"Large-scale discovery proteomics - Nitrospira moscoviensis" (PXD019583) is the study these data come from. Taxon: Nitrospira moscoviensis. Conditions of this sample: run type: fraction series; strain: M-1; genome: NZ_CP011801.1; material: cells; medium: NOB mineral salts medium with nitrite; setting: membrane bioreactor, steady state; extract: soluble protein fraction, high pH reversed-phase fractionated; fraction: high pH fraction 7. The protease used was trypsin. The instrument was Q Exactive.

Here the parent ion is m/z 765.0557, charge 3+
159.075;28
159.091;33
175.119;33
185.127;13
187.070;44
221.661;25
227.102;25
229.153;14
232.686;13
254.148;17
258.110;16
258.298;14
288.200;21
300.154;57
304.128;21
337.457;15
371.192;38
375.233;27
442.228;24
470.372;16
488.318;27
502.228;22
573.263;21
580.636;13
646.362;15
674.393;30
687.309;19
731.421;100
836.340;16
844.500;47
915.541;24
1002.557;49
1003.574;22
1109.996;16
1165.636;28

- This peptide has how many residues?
  Length: 22 residues.

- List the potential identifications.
  #1 DALAANPEFGAAYSALGWISLR - 99%

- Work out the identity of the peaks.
  175.119 is y1, 288.200 is y2, 375.233 is y3, 488.318 is y4, 674.393 is y5, 731.421 is y6, 844.500 is y7, 915.541 is y8, 1002.557 is y9, 1165.636 is y10, 187.070 is b2, 300.154 is b3, 371.192 is b4, 442.228 is b5, 159.075 is a2, 185.127 is internal AL, 227.102 is internal PE, 502.228 is internal PEFGA, 573.263 is internal PEFGAA, 159.091 is Imm-W